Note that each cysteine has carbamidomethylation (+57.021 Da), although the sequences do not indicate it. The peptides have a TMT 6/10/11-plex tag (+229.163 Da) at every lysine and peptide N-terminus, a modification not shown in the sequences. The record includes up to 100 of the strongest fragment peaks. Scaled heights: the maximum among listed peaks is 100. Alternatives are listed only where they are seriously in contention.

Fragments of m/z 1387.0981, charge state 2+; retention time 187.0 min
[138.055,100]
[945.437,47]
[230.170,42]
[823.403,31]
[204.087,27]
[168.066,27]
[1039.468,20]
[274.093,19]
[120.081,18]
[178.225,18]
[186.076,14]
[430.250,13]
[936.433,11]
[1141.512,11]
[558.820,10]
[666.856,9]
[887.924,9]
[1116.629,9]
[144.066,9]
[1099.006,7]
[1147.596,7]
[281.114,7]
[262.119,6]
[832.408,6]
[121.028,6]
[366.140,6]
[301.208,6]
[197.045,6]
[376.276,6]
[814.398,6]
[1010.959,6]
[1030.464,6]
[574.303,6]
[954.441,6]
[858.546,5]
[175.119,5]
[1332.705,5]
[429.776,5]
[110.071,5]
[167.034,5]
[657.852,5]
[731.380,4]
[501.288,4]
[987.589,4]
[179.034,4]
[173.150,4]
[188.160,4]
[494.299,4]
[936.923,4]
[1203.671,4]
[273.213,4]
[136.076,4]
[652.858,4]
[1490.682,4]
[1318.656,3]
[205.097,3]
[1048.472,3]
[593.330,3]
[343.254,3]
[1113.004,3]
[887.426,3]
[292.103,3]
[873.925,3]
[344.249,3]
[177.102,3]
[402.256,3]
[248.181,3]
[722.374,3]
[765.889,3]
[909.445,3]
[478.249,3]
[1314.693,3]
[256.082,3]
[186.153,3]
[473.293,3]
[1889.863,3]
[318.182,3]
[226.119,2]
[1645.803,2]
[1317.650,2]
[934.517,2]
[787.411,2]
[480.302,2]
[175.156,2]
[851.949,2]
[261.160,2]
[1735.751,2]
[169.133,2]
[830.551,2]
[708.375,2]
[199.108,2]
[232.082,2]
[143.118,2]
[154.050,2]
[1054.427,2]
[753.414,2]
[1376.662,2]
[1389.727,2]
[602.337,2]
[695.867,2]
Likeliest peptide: AEAKEESEES[+79.9663]DEDMGFGLFD - confident, 99%
Mods: phosphorylation on S10; Chemical formula: C109[13C]8H176N23[15N]2O48PS; Precursor mass error: +1.8 ppm; Backbone bonds with an ion: 9 of 19; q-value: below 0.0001; Taxon: Mus musculus
Identified fragments: 281.114 is y2, 301.208 is b1, 430.250 is b2, 501.288 is b3, 858.546 is b4, 987.589 is b5, 1116.629 is b6, 1203.671 is b7, 1332.705 is b8, 1314.693 is b8-H2O, 765.889 is b10-H3PO4++, 1645.803 is b11-H3PO4, 823.403 is b11-H3PO4++, 887.924 is b12-H3PO4++, 1889.863 is b13-H3PO4, 945.437 is b13-H3PO4++, 1010.959 is b14-H3PO4++, 1039.468 is b15-H3PO4++, 1113.004 is b16-H3PO4++, 1141.512 is b17-H3PO4++, 273.213 is a1, 402.256 is a2, 473.293 is a3, 830.551 is a4, 262.119 is internal GFG, 318.182 is internal FGL, 120.081 is imm. F, 230.170 is cleaved tag

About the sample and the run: The specimen is from Mus musculus. The sample: strain: mouse embryonic fibroblasts; material: cells; medium: 25 mM glucose medium; extract: Fe-NTA phosphopeptide enrichment; mixed genotypes: IRE1 knockout and IRE1 knockout with IRE1-HA re-expression. The enzyme used for digestion was trypsin. Fragmentation was carried out by HCD, with Orbitrap Fusion Lumos as the instrument.